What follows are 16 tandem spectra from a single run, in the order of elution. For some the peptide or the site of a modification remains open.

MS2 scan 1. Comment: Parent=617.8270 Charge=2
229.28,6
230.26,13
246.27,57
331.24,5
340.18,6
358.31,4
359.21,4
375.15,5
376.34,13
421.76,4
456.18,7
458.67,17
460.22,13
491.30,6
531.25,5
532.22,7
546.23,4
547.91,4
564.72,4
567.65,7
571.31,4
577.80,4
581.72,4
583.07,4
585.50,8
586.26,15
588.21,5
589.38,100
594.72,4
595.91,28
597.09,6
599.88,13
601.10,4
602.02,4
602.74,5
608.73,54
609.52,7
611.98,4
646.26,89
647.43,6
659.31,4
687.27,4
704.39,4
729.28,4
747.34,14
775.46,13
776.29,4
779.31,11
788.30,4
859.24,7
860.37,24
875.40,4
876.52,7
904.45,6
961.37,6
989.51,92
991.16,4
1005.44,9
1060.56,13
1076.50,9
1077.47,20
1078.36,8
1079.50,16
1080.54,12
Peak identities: y2 = 246.27, y3 = 375.15, y5 = 589.38, y6 = 704.39, y7 = 775.46, y8 = 904.45, b1 = 331.24, b2 = 460.22, b3 = 531.25, b4 = 646.26, b5 = 747.34, b6 = 860.37, b7 = 989.51, b8 = 1060.56, y5-H2O = 571.31, y6-NH3 = 687.27, b5-H2O = 729.28, p-H2O++ = 608.73, b4 13C = 647.43, y7 13C = 776.29
Interpretation: [+229.1629]-TEADTLEAR
Conf.: almost certain, 99%
Modifications: a TMT 6/10/11-plex tag on the N-terminus
Error: -0.8 ppm
Cleavages seen: 8 of 8

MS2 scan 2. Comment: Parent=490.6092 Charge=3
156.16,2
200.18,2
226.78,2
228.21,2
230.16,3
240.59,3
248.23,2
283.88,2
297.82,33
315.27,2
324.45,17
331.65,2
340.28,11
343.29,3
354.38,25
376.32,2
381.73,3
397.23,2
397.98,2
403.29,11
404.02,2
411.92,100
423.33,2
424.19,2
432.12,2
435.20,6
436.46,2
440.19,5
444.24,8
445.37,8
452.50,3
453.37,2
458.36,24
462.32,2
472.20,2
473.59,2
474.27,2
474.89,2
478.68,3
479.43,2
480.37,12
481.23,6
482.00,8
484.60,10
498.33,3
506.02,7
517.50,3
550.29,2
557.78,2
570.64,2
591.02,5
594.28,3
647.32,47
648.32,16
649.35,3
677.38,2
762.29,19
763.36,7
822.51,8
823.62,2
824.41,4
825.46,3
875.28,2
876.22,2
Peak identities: y3 = 435.20, y4 = 550.29, y5 = 647.32, y5++ = 324.45, y6 = 762.29, y6++ = 381.73, b1 = 343.29, b2 = 480.37, b3 = 594.28, b3++ = 297.82, b4++ = 354.38, b5 = 822.51, b5++ = 411.92, b2-H2O = 462.32, p-H2O+++ = 484.60, y5 13C = 648.32, y6 13C = 763.36, b5 13C = 823.62
Interpretation: [+229.1629]-LHNLDPDFLR picked at isotope +1
Conf.: almost certain, 99%
Modifications: a TMT 6/10/11-plex tag on the N-terminus
Cleavages seen: 7 of 9

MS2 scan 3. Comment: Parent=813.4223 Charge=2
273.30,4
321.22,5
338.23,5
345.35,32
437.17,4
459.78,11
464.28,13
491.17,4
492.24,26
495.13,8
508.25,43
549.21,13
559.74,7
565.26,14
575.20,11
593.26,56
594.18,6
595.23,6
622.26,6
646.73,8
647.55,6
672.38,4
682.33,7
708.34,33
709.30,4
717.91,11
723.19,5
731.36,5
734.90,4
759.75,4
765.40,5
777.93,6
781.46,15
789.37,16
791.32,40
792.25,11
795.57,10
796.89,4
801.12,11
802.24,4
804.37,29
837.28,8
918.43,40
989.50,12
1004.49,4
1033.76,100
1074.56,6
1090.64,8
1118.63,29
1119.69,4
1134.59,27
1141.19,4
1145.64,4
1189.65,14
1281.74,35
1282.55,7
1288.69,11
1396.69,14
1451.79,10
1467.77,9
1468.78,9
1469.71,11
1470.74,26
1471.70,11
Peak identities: y2 = 338.23, y3 = 437.17, y4 = 508.25, y6 = 708.34, y7 = 837.28, y9 = 1033.76, y10 = 1134.59, y11 = 1281.74, b1 = 345.35, b2 = 492.24, b3 = 593.26, b5 = 789.37, b6 = 918.43, b7 = 989.50, b8 = 1118.63, b9 = 1189.65, b10 = 1288.69, b11 = 1451.79, y2-NH3 = 321.22, y4-NH3 = 491.17, b3-H2O = 575.20, b4-H2O = 672.38, a2 = 464.28, a3 = 565.26, a8 = 1090.64, p-H2O++ = 804.37, b3 13C = 594.18, y6 13C = 709.30, b8 13C = 1119.69, y11 13C = 1282.55
Interpretation: [+229.1629]-DFTPVQ[+0.9840]AEAVYR
Conf.: almost certain, 99%
Modifications: a TMT 6/10/11-plex tag on the N-terminus and deamidation on Q6
Error: +0.0 ppm
Cleavages seen: 10 of 11

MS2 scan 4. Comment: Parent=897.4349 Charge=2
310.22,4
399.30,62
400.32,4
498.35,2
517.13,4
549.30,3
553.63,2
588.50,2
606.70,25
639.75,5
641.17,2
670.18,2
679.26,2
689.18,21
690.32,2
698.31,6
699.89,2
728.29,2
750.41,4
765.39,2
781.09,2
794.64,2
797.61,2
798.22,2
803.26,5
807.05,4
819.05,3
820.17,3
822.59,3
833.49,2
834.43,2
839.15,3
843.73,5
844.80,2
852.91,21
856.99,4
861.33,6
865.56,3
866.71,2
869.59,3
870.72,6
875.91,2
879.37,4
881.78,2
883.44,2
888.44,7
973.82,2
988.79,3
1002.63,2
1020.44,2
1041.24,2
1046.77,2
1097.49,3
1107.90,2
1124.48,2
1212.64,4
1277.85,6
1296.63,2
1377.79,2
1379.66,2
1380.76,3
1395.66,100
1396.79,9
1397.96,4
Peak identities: y4 = 399.30, y5 = 498.35, b8 = 1124.48, b10 = 1296.63, b11 = 1395.66, b11-H2O = 1377.79, p-H2O++ = 888.44, y4 13C = 400.32, b11 13C = 1396.79
Interpretation: [+229.1629]-N[+0.9840]QC[+57.0215]GEASM[+15.9949]ATVPIVA
Conf.: about even, 40%
Other candidates: [+229.1629]-NQ[+0.9840]C[+57.0215]GEASM[+15.9949]ATVPIVA [less likely, 25%]; something unlisted [less likely, 35%]
Too few site-determining ions to place the modification firmly.

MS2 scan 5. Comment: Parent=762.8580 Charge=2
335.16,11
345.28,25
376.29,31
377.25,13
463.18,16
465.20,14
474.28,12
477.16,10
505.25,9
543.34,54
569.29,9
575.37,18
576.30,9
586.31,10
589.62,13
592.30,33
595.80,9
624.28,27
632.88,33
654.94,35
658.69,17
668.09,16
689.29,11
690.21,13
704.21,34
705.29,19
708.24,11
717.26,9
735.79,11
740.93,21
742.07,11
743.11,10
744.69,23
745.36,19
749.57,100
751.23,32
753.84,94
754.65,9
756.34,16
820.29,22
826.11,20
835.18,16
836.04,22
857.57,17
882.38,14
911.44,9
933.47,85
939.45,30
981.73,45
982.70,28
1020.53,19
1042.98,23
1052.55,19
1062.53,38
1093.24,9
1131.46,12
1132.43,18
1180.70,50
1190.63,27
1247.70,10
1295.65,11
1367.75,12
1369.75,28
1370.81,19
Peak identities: y3 = 335.16, y4 = 463.18, y5 = 592.30, b4 = 689.29, b5 = 820.29, b6 = 933.47, b7 = 1062.53, b8 = 1190.63, b9 = 1247.70, p-H2O++ = 753.84
Interpretation: [+229.1629]-VC[+57.0215]Q[+0.9840]AMIEQGC[+57.0215]V
Conf.: highly likely, 95%
Modifications: a TMT 6/10/11-plex tag on the N-terminus, carbamidomethylation on C2, deamidation on Q3 and carbamidomethylation on C10
Error: +1.9 ppm
Cleavages seen: 6 of 10

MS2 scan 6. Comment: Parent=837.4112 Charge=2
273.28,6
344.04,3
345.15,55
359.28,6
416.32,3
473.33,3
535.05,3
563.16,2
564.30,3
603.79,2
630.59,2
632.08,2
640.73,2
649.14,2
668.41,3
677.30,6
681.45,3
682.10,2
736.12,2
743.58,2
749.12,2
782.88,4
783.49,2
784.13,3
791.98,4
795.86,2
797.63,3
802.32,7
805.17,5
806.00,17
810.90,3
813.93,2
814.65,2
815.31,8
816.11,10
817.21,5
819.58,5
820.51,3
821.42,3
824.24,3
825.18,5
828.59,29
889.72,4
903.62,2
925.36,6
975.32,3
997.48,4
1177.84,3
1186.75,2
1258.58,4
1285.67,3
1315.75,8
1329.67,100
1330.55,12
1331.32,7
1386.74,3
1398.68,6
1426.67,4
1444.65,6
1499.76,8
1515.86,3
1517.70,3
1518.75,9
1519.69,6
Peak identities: y3 = 359.28, y8 = 997.48, y10 = 1258.58, y11 = 1329.67, b1 = 345.15, b2 = 416.32, b4 = 677.30, b6 = 925.36, b9 = 1315.75, b10 = 1386.74, b11 = 1499.76, p-H2O++ = 828.59, y11 13C = 1330.55
Interpretation: [+229.1629]-N[+0.9840]AFNFTC[+57.0215]TEAIR
Conf.: almost certain, 98%
Modifications: a TMT 6/10/11-plex tag on the N-terminus, deamidation on N1 and carbamidomethylation on C7
Error: -0.2 ppm
Cleavages seen: 7 of 11

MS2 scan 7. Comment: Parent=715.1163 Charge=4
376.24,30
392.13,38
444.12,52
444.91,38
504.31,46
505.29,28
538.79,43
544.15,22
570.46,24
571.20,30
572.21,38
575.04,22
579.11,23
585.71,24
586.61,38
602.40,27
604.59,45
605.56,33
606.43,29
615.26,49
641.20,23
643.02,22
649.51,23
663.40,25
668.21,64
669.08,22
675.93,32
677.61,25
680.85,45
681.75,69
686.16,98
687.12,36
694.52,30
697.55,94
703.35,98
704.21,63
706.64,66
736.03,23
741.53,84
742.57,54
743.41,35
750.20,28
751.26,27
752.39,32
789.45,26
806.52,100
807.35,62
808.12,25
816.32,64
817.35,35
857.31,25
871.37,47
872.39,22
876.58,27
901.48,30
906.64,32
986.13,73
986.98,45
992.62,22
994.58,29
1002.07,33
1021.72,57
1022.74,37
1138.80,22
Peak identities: y1 = 376.24, y3 = 604.59, y4 = 741.53, y10++ = 750.20, y15++ = 1021.72, b3 = 572.21, b4 = 703.35, b5 = 816.32, b5 13C = 817.35
Interpretation: [+229.1629]-DNIMINDTVLQC[+57.0215]AHDFHVQ[+0.9840]K[+229.1629]
Conf.: more likely than not, 70%
Other candidates: [+229.1629]-DNIMIN[+0.9840]DTVLQC[+57.0215]AHDFHVQK[+229.1629] [less likely, 15%]; something unlisted [less likely, 15%]
Too few site-determining ions to place the modification firmly.

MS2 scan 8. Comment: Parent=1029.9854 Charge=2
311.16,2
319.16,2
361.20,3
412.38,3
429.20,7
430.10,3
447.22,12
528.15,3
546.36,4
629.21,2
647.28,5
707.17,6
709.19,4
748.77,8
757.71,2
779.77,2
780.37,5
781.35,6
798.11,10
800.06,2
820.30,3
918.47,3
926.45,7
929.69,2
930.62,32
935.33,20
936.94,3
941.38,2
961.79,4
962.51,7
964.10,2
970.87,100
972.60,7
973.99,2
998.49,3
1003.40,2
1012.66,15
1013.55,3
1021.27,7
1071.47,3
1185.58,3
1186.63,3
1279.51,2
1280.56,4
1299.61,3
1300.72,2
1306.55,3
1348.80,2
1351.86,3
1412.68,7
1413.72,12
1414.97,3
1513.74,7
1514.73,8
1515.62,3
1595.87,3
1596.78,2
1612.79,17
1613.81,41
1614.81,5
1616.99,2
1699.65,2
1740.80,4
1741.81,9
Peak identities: y3 = 319.16, y4 = 447.22, y6 = 647.28, y11 = 1279.51, b1 = 361.20, b6 = 780.37, b8 = 1071.47, b9 = 1185.58, b10 = 1299.61, b11 = 1412.68, b13 = 1612.79, b14 = 1740.80, y4-H2O = 429.20, b13-NH3 = 1595.87, y4-H2O 13C = 430.10, b9 13C = 1186.63, b10 13C = 1300.72, b13-NH3 13C = 1596.78
Interpretation: [+229.1629]-MGAGYAC[+57.0215]MNNLTVQQAT
Conf.: almost certain, 99%
Modifications: a TMT 6/10/11-plex tag on the N-terminus and carbamidomethylation on C7
Error: +1.3 ppm
Cleavages seen: 8 of 16

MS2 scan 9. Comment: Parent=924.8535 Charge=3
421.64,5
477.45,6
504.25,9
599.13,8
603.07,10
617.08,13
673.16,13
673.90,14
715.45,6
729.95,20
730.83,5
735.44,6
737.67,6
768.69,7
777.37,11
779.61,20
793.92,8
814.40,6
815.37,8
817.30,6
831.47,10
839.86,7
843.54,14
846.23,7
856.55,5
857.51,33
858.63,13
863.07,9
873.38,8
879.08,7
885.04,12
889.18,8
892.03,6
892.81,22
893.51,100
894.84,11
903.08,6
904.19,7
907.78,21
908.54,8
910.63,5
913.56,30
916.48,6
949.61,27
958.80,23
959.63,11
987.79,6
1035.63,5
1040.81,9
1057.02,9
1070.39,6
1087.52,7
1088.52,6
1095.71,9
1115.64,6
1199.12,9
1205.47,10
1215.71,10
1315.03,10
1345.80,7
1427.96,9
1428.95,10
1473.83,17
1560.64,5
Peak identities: y2 = 477.45, y6 = 857.51, y9 = 1215.71, y10 = 1315.03, y11 = 1427.96, b7 = 910.63, b9 = 1095.71, b10++ = 617.08, b11 = 1345.80, b12++ = 729.95, b13++ = 779.61, b14++ = 843.54, b18++ = 1057.02, b21++ = 1199.12, b5-NH3 = 735.44, b7-NH3 = 893.51, b16-H2O++ = 949.61, y7 or b16++ = 958.80, y6 13C = 858.63
Interpretation: [+229.1629]-GFGFNGTNAHIIVQETPVALTK[+229.1629]
Conf.: almost certain, 99%
Modifications: a TMT 6/10/11-plex tag on the N-terminus and a TMT 6/10/11-plex tag on K22
Error: +0.4 ppm
Cleavages seen: 11 of 21

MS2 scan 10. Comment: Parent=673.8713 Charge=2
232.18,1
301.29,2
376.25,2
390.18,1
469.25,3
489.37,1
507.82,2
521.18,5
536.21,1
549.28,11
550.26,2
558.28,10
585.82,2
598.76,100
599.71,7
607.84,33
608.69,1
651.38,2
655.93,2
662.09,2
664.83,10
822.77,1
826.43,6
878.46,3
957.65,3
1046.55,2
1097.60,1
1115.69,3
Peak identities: y2 = 232.18, y4 = 390.18, y5 = 521.18, y8 = 878.46, b3 = 469.25, b6 = 826.43, b7 = 957.65, b9 = 1115.69, b4-NH3 = 549.28, p-H2O++ = 664.83, b4-NH3 13C = 550.26
Interpretation: [+229.1629]-APAPLFMGTVN
Conf.: highly likely, 90%
Modifications: a TMT 6/10/11-plex tag on the N-terminus
Error: +1.0 ppm
Cleavages seen: 4 of 10

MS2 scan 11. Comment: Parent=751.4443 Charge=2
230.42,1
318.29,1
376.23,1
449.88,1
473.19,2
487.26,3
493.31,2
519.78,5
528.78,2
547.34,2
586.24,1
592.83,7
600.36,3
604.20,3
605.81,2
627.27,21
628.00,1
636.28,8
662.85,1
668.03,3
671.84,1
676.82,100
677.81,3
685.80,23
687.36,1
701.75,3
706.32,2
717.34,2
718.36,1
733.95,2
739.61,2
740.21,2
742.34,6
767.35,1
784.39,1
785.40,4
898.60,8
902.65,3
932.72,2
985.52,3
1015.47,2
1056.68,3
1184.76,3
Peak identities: y6 = 604.20, y7 = 717.34, y9 = 902.65, b3 = 487.26, b4 = 600.36, b6 = 785.40, b7 = 898.60, b8 = 985.52, b9 = 1056.68, p-H2O++ = 742.34, y7 13C = 718.36
Interpretation: [+229.1629]-ASVLGQLSAQSVL
Conf.: highly likely, 90%
Modifications: a TMT 6/10/11-plex tag on the N-terminus
Error: +1.7 ppm
Cleavages seen: 6 of 12

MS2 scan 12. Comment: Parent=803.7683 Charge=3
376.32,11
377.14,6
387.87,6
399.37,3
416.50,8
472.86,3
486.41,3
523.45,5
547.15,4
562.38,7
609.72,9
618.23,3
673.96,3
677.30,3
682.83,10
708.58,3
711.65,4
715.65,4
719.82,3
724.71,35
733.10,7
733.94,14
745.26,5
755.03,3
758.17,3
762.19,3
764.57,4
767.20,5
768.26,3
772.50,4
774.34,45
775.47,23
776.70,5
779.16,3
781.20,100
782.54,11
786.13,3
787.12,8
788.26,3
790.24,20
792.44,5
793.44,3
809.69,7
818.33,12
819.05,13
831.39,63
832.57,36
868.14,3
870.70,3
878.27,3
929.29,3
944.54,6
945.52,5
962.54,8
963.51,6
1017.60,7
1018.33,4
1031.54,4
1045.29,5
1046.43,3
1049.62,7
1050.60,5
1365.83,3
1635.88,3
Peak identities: y1 = 376.32, y2 = 562.38, y3 = 677.30, y4 = 774.34, y4++ = 387.87, y5 = 831.39, y7++ = 523.45, y10++ = 724.71, y11++ = 781.20, b7 = 962.54, b8 = 1049.62, b10++ = 682.83, b12++ = 790.24, b13 = 1635.88, b13++ = 818.33, b8-H2O = 1031.54, b10-H2O++ = 673.96, b9-H2O++ or b9-NH3++ = 609.72, y4 13C = 775.47, y5 13C = 832.57, b7 13C = 963.51, b8 13C = 1050.60
Interpretation: [+229.1629]-FGITNSLSWQ[+0.9840]TLGPDWK[+229.1629]
Conf.: highly likely, 95%
Modifications: a TMT 6/10/11-plex tag on the N-terminus, deamidation on Q10 and a TMT 6/10/11-plex tag on K17
Error: +2.0 ppm
Cleavages seen: 9 of 16

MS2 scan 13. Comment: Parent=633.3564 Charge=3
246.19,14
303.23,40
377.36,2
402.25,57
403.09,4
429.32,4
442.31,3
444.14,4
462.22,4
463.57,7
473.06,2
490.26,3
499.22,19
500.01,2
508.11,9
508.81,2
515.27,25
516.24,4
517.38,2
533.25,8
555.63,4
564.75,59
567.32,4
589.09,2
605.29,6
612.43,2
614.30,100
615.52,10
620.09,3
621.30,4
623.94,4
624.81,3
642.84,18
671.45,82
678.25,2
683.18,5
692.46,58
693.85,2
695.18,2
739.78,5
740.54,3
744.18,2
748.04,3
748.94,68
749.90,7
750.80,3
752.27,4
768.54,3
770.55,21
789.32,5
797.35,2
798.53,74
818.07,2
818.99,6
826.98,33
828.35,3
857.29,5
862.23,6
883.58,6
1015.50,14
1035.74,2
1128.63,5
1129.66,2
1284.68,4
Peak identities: y2 = 246.19, y3 = 303.23, y4 = 402.25, y7 = 671.45, y8 = 770.55, y9 = 883.58, y9++ = 442.31, y16++ = 768.54, y17++ = 818.99, b4 = 462.22, b5 = 533.25, b10 = 1015.50, b10++ = 508.11, b11 = 1128.63, b11++ = 564.75, b13 = 1284.68, b13++ = 642.84, b14++ = 692.46, b15++ = 748.94, b16++ = 798.53, b17++ = 826.98, b10-H2O++ = 499.22, b12-H2O++ = 605.29, y5 or b5-H2O = 515.27, b12++ or y6 = 614.30, y4 13C = 403.09, b11 13C = 1129.66
Interpretation: M[+15.9949]NTVAPNLSALVGVLVGAR
Conf.: almost certain, 99%
Modifications: oxidation on M1
Error: +1.0 ppm
Cleavages seen: 12 of 18

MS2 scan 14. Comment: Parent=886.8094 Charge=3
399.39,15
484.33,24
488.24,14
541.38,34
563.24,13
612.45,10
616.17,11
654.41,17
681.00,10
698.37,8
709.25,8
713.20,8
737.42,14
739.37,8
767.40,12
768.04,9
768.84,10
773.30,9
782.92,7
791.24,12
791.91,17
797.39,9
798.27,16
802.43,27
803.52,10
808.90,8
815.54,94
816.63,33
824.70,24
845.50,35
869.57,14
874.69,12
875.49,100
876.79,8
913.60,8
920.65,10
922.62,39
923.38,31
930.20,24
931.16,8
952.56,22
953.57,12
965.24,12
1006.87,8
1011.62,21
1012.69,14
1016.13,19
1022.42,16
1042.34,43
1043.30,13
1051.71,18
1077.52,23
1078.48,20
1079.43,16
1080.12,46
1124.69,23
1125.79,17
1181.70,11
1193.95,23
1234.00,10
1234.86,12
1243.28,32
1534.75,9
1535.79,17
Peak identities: y4 = 488.24, y6 = 802.43, y8 = 1077.52, y12++ = 739.37, y13 = 1534.75, y13++ = 768.04, y14++ = 824.70, y16++ = 922.62, b7 = 815.54, b9 = 1011.62, b10 = 1124.69, b11 = 1181.70, b15++ = 791.91, b6-H2O = 698.37, b7-H2O = 797.39, y18++ or b18++ = 1022.42, y6 13C = 803.52, b7 13C = 816.63, b9 13C = 1012.69, b10 13C = 1125.79
Interpretation: [+229.1629]-VAAGSTVPVLGN[+0.9840]GDLFQWQDVVR
Conf.: more likely than not, 70%
Other candidates: [+229.1629]-VAAGSTVPVLGNGDLFQ[+0.9840]WQDVVR [less likely, 5%]; something unlisted [less likely, 25%]
Too few site-determining ions to place the modification firmly.

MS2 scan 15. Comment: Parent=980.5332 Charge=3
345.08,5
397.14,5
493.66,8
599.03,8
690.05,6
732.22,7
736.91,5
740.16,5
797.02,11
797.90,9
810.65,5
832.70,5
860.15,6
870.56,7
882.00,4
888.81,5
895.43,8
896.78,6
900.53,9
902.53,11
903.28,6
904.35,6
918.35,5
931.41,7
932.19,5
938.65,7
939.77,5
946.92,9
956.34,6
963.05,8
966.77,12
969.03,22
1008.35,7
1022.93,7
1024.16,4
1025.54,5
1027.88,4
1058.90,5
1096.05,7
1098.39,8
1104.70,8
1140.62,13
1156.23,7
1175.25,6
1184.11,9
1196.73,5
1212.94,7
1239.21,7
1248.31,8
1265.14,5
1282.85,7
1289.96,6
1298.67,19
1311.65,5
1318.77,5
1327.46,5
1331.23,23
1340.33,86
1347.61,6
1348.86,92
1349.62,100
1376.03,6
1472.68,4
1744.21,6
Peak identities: y3 = 345.08, y7 = 732.22, y8 = 895.43, y9 = 1008.35, y19++ = 1156.23, y20++ = 1212.94, b9 = 1196.73, b9++ = 599.03, b13++ = 797.02, b16++ = 966.77, b18++ = 1104.70, b19++ = 1140.62, b20++ = 1184.11, b22++ = 1298.67, b23++ = 1348.86, y22-H2O++ = 1318.77
Interpretation: DLGTEIK[+229.1629]PIPADIPLELYASQTTPQ
Conf.: almost certain, 99%
Modifications: a TMT 6/10/11-plex tag on K7
Error: +1.2 ppm
Cleavages seen: 11 of 24

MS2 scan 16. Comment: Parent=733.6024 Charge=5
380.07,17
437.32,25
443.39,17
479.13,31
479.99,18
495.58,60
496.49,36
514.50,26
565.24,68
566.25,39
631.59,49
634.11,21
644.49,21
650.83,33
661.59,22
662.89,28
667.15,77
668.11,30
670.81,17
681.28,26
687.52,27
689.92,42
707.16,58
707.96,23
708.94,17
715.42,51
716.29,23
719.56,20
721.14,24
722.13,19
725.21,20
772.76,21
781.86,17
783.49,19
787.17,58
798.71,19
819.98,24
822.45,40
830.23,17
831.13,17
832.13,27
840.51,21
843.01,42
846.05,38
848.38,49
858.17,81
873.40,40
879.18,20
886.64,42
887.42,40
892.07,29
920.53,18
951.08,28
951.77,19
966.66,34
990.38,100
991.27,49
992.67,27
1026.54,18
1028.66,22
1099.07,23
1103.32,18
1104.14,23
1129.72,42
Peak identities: y5 = 667.15, y8 = 990.38, y9 = 1103.32, y16++ = 886.64, y17++ = 951.08, b5 = 787.17, b8 = 1028.66, b9 = 1129.72, y5 13C = 668.11, y8 13C = 991.27
Interpretation: [+229.1629]-VM[+15.9949]TPILGATPVAAPVVEGPNAETVLPLLTEMMR picked at isotope +1
Conf.: highly likely, 90%
Modifications: a TMT 6/10/11-plex tag on the N-terminus and oxidation on M2
Cleavages seen: 8 of 32

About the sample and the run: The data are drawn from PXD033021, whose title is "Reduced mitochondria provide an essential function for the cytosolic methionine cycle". The sample analysed here came from Paratrimastix pyriformis. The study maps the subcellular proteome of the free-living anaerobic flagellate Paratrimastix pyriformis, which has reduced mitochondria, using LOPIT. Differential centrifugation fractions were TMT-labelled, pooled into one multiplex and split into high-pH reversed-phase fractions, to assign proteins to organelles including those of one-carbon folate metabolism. Sample conditions: material: cells; tmt channels: differential centrifugation subcellular fractions (LOPIT). The proteins underwent trypsin digestion. Mass spectrometer Orbitrap Fusion, fragmentation CID. Fragment tolerance: 0.5 m/z.